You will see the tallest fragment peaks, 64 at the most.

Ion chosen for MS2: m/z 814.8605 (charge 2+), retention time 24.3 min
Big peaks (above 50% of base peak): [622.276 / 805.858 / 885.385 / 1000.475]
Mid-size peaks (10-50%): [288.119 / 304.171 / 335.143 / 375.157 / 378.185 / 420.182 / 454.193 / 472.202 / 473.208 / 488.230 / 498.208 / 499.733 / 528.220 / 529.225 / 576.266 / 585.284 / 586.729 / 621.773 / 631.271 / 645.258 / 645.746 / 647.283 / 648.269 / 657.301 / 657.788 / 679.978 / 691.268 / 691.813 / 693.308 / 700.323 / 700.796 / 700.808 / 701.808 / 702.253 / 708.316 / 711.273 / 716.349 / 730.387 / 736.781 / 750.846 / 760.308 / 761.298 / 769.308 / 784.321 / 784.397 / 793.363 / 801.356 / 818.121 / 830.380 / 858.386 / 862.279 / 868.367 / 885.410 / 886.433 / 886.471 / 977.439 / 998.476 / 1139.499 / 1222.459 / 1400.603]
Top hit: EVSAEDLGGADLHC(+57.02)R (almost certain, 99%)
Molecular formula: C65H105N21O26S; Mass error: -12.0 ppm; Bond coverage: 11 of 14; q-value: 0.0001; Precursor neutral mass: 1627.706 Da
Interpreted peaks: 288.119 = int(SAE) | 335.143 = y2 | 454.193 = y3-H2O | 472.202 = y3 | 498.208 = b5-H2O | 499.733 = y9 2+ | 585.284 = y4 | 621.773 = y11 2+ | 657.301 = y12 2+ | 691.813 = y13-H2O 2+ | 700.323 = y5 | 700.808 = y13 2+ | 801.356 = b8 | 805.858 = precursor-H2O 2+ | 830.380 = a9 | 858.386 = b9 | 868.367 = y8-NH3 | 885.410 = y8 | 998.476 = y9 | 1139.499 = b12-H2O | 1400.603 = y13

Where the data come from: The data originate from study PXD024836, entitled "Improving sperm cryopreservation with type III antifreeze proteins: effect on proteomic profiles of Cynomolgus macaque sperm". Conditions of this sample: organism: Macaca fascicularis; material: sperm. Proteolytic enzyme: trypsin. Measured on timsTOF Pro.